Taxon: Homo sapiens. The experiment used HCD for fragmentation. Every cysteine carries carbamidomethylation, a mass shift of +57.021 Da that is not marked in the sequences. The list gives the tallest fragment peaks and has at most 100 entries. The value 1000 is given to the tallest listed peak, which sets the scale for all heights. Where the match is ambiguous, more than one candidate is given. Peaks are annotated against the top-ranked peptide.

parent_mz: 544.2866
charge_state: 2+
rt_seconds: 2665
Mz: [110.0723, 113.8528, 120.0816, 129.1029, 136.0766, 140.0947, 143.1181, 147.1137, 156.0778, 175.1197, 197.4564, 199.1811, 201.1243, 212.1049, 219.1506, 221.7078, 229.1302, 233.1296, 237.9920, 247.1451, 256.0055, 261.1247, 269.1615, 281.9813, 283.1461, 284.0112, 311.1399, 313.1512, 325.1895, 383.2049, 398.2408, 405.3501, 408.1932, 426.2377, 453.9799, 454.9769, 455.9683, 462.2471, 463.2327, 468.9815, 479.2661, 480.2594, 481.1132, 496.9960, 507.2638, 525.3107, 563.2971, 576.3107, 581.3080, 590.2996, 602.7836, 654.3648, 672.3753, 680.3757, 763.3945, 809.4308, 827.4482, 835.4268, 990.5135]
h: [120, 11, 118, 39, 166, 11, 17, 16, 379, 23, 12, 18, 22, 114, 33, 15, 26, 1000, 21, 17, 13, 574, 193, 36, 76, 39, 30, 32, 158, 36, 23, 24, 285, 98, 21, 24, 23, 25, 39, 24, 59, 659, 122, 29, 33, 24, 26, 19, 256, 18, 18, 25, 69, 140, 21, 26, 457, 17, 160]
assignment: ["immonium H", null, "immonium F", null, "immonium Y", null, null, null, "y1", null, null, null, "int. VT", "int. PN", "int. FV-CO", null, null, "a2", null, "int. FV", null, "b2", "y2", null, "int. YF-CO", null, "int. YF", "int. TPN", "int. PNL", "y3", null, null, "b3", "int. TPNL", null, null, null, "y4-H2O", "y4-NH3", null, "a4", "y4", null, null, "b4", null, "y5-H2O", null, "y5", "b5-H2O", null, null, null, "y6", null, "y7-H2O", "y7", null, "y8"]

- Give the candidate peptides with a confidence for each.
  1. PYFVTPNLH (99%)

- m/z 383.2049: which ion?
  What appears at m/z 383.2049 is y3, namely the last 3 residues (NLH), charge 1+.

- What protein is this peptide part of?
  Choline transporter-like protein 5 (SLC44A5, Q8NCS7), residues 696 to 704.

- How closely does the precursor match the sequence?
  Calc. m/z 544.2822, error +8.1 ppm.

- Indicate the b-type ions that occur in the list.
  b2, b3 and b4.